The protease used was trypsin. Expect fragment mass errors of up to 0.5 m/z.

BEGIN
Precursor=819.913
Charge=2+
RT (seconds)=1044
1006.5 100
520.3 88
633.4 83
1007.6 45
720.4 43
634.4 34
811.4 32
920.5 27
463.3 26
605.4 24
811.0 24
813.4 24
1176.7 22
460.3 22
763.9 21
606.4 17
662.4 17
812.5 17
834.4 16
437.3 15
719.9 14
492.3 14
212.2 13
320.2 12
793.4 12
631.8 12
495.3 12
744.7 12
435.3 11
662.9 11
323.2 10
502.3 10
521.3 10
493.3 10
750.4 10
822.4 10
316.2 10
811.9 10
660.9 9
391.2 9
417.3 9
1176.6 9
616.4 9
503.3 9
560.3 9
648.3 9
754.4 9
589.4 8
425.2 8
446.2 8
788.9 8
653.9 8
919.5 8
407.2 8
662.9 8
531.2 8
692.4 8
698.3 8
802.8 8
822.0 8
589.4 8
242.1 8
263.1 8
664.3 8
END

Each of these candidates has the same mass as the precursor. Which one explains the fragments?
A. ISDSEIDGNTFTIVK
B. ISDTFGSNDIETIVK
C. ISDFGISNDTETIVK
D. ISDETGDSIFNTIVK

ISDFGISNDTETIVK, labeled C. Number of matched b and y ions: 5 for A, 7 for B, 15 for C and 6 for D.

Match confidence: 0.99
Explained peaks: y9 = 1006.5, b5 = 520.3, b6 = 633.4, y9 iso1 = 1007.6, b7 = 720.4, b6 iso1 = 634.4, b4 = 463.3, a6 = 605.4, precursor-H2O++ = 811.0, y11 = 1176.7, y4 = 460.3, y12++ = 662.4, b8 = 834.4, y13++ = 719.9, a5 = 492.3, a4 = 435.3, b5-H2O = 502.3, b5 iso1 = 521.3, b3 = 316.2, y10++ = 560.3, y5 = 589.4, y8 = 919.5, a7 = 692.4